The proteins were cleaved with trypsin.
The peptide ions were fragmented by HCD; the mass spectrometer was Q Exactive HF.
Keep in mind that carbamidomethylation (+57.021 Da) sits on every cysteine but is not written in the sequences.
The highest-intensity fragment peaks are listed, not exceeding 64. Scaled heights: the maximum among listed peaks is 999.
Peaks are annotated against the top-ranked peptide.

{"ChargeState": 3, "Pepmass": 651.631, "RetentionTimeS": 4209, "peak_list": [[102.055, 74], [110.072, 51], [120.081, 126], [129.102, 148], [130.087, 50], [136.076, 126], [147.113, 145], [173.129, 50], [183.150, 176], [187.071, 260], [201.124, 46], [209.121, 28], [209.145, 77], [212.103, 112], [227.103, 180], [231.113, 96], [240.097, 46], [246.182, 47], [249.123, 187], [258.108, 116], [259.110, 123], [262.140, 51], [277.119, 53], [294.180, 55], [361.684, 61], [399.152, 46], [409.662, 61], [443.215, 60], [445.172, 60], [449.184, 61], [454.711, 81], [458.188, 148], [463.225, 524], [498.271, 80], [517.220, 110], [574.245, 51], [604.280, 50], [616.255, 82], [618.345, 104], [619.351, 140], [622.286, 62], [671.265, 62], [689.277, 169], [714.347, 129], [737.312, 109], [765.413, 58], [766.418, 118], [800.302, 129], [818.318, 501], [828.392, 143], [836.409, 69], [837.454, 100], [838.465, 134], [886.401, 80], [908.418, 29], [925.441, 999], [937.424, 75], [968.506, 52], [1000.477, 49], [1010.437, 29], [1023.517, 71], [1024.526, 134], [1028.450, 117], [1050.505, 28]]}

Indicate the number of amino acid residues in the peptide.
18 residues long.

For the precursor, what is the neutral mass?
Neutral mass = 3 × (m/z − 1.00728) = 1951.871 Da.

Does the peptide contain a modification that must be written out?
Nope.

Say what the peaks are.
y1 +K: 147.113
y2 +F: 294.180
y4 +GF: 498.271
y6 +SE: 714.347
y7 +N: 828.392
y8 +P: 925.441
y8++: 463.225
b5: 517.220
b6 +G: 574.245
b7 +D: 689.277
b8 +E: 818.318
b8++: 409.662
b9++ +P: 458.188
b10 +I: 1028.450
y1-H2O: 129.102
y1-NH3: 130.087
y8-NH3: 908.418
y8-NH3++: 454.711
b7-H2O: 671.265
b8-H2O: 800.302
b9-H2O++: 449.184
b10-H2O: 1010.437
GE internal: 187.071
PN internal: 212.103
EP internal: 227.103
GDEP internal: 399.152
imm(E): 102.055
imm(F): 120.081

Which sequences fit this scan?
DSKGEGDEPIPNSEGFFK
Match probability: 99%
Not ruled out: none in contention